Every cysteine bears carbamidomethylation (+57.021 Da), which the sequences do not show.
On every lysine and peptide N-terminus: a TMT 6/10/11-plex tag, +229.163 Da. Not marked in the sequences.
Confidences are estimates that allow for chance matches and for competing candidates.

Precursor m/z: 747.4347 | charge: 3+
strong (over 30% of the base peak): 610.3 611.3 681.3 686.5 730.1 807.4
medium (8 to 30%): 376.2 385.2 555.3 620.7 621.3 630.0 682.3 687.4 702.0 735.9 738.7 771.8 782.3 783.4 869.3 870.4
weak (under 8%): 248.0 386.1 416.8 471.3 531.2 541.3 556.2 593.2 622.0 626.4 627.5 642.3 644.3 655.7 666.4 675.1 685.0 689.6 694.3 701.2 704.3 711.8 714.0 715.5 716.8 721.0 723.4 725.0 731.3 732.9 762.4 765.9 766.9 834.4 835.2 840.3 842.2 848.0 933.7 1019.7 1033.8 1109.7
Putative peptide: SDVLVVVVSMLSTAPQPIR
Conf.: probable
Other possibilities: none
Modified residues: only the fixed ones
Matched intensity: 44%
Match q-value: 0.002
Labelled peaks: 385.2 -> y3, 610.3 -> y5, 681.3 -> y6, 782.3 -> y7, 869.3 -> y8, 531.2 -> b3, 644.3 -> b4, 630.0 -> b10^2, 686.5 -> b11^2, 730.1 -> b12^2, 593.2 -> y5-NH3, 555.3 -> b9-H2O^2, 620.7 -> b10-H2O^2, 771.8 -> b13-H2O^2 or b13-NH3^2, 611.3 -> y5+i

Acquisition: Organism of origin: Homo sapiens. The sample: material: cells (streptavidin-enriched proximity-labeled proteins); genotype: doxycycline-inducible AT1R-APEX overexpression; extract: biotin-streptavidin enrichment; method: TMT multiplexed labeling, Orbitrap. Digestion enzyme: trypsin. Ions fragmented via CID. Fragment tolerance: 0.5 m/z.